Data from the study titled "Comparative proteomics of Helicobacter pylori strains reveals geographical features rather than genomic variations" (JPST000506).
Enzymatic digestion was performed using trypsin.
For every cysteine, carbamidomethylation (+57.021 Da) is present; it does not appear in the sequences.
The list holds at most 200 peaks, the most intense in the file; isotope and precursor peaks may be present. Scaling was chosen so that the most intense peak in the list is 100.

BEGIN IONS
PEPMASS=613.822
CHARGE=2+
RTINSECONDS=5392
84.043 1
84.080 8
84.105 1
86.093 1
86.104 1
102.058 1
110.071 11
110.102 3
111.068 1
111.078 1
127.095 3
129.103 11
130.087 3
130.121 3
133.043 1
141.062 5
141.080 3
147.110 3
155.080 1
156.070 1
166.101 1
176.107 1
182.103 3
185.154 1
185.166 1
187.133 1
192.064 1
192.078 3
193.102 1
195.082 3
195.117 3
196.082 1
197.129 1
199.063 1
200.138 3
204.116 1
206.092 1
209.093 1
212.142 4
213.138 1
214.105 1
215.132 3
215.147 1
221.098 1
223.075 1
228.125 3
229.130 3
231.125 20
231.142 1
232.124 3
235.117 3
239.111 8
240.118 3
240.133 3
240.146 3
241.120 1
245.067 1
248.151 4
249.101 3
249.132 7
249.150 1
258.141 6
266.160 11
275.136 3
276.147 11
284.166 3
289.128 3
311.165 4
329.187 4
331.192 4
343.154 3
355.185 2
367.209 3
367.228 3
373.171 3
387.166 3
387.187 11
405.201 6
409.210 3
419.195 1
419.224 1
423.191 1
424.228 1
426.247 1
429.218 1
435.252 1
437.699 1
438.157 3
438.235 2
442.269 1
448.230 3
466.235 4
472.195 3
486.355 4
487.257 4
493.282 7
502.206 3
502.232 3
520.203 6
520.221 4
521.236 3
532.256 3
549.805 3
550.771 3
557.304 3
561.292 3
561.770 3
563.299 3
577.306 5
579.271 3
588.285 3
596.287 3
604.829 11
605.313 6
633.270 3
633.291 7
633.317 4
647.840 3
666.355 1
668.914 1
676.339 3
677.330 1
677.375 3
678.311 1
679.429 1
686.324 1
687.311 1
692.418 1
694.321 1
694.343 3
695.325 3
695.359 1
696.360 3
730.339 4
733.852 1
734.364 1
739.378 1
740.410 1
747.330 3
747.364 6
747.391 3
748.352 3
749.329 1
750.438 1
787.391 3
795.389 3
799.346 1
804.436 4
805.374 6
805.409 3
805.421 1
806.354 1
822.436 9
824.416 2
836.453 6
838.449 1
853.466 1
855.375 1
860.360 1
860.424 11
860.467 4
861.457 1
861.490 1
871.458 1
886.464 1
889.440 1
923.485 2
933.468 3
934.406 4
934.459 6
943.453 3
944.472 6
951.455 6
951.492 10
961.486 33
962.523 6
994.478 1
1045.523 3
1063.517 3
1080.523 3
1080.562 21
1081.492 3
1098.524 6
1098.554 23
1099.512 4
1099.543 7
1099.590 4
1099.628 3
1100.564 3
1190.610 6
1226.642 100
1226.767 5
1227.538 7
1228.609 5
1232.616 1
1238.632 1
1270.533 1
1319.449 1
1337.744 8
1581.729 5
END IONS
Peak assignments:
* 147.110 = y1 +K
* 276.147 = y2 +E
* 405.201 = y3 +E
* 520.221 = y4 +D
* 633.317 = y5 +L
* 747.364 = y6 +N
* 860.424 = y7 +L
* 961.486 = y8 +T
* 1098.554 = y9 +H
* 266.160 = b2 +KH
* 367.209 = b3 +T
* 822.436 = b7
* 951.492 = b8 +E
* 1080.562 = b9 +E
* 129.103 = y1-H2O
* 130.087 = y1-NH3
* 258.141 = y2-H2O
* 387.187 = y3-H2O
* 502.206 = y4-H2O
* 730.339 = y6-NH3
* 943.453 = y8-H2O
* 944.472 = y8-NH3
* 1081.492 = y9-NH3
* 248.151 = b2-H2O
* 249.132 = b2-NH3
* 577.306 = b5-NH3
* 804.436 = b7-H2O
* 805.421 = b7-NH3
* 933.468 = b8-H2O
* 934.459 = b8-NH3
* 1063.517 = b9-NH3
* 532.256 = b9-NH3++
* 923.485 = a8
* 604.829 = precursor-H2O++
* 605.313 = precursor-NH3++
* 1226.642 = precursor
* 329.187 = internal TLN
* 442.269 = internal TLNL
* 466.235 = internal HTLN
* 84.043 = E-H2O immonium
* 84.080 = K-NH3 immonium
* 102.058 = E immonium
* 110.071 = H immonium
* 249.150 = b2-H2O M+1
* 1099.543 = y9 M+1
* 1100.564 = y9 M+2
Likeliest peptide: KHTLNLDEEK
Match confidence: secure
PTMs: none
Formula: C52H87N15O19
Monoisotopic mass: 1225.6303 Da
Intensity explained: 50%
Bonds covered: 9 of 9
Observed mass: 1225.629 Da
Order not fixed by the main ion series: none